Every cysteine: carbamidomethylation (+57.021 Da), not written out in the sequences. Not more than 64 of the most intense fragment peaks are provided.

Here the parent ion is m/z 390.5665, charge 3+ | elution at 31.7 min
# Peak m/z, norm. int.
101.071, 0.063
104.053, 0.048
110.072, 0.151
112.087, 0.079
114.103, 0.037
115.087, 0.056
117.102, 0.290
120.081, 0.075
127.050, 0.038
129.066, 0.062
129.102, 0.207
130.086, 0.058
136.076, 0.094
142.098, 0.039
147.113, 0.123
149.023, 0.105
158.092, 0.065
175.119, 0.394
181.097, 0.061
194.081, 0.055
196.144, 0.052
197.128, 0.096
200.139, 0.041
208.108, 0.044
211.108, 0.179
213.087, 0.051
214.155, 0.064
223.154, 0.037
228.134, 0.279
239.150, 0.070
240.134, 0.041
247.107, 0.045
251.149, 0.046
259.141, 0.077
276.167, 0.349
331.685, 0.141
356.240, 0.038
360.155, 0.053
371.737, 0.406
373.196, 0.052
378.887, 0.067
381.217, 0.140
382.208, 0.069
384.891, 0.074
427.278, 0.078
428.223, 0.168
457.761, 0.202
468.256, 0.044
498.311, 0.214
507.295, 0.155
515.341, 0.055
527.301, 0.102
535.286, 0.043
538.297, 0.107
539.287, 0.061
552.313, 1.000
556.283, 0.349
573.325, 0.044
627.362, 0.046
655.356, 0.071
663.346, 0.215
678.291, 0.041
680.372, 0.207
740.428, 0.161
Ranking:
1) VRGDAGVALRR | confident, 99%
Modifications: none
Calculated monoisotopic mass: 1168.6789 Da
Intensity explained: 34%
Cleavages seen: 5 of 10
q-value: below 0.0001
Protein's organism: Mus musculus
Observed mass: 1168.678 Da
Residues the ladder does not order: V1-R2, G3-D4, A5-G6, A8-R10
Fragment assignments:
immonium R-NH3	112.09
b2-NH3^2	120.08
y1-NH3	158.09
y1	175.12
internal-AGV	228.13
b2-NH3	239.15
y7^2	371.74
p-NH3^3	384.89
y3-NH3	427.28
b4	428.22
y9^2	457.76
y4-NH3	498.31
y4	515.34
y10-NH3^2	527.30
b6	556.28
b7	655.36

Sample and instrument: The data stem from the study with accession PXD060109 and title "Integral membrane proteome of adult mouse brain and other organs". The biological source of the sample is Mus musculus. The sample: genotype: wild type; material: heart; extract: integral membrane fraction (carbonate-extracted); time: adult. Peptides were generated by digestion with trypsin.